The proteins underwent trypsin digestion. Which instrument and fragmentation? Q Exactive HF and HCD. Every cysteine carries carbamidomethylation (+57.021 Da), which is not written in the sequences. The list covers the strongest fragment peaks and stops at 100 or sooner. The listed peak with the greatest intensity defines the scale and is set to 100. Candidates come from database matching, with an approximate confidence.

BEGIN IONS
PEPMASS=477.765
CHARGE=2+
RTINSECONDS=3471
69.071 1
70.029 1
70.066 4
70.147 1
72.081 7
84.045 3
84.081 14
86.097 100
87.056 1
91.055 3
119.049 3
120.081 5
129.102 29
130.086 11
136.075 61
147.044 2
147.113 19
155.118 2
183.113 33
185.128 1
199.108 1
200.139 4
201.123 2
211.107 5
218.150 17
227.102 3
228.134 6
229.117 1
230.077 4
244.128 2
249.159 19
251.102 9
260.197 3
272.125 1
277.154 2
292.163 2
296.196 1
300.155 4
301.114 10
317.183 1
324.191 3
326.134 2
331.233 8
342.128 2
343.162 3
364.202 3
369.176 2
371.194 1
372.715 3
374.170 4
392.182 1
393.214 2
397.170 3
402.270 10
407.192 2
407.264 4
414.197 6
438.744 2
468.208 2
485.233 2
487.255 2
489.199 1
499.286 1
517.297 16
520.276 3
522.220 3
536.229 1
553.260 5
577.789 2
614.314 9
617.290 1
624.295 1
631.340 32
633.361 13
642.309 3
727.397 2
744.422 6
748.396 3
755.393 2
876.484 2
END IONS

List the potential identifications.
[Gln->pyro-Glu]-QVLNDALAK
Assignment confidence: 99%
Could also be: none

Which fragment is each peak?
imm(V) at 72.081; a1 at 84.045; imm(K-NH3) at 84.081; imm(L/I) at 86.097; imm(N) at 87.056; y1-H2O at 129.102; y1-NH3 at 130.086; y1 at 147.113; a2 at 183.113; AL internal at 185.128; y2-H2O at 200.139; y2-NH3 at 201.123; b2 at 211.107; y2 at 218.150; LN internal at 228.134; ND internal at 230.077; a3 at 296.196; DAL internal at 300.155; NDA internal at 301.114; b3 at 324.191; y3 at 331.233; LND internal at 343.162; y7-NH3²⁺ at 364.202; DALA internal at 371.194; y7²⁺ at 372.715; y4 at 402.270; LNDA internal at 414.197; y5-H2O at 499.286; y5 at 517.297; b5-NH3 at 536.229; b5 at 553.260; y6-NH3 at 614.314; b6 at 624.295; y6 at 631.340; y7-NH3 at 727.397; y7 at 744.422

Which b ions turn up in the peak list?
b2, b3, b5 and b6.

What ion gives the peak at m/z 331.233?
For m/z 331.233, the assignment is y3: the last 3 residues (LAK), charge 1+.

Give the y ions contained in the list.
y1, y2, y3, y4, y5, y6 and y7.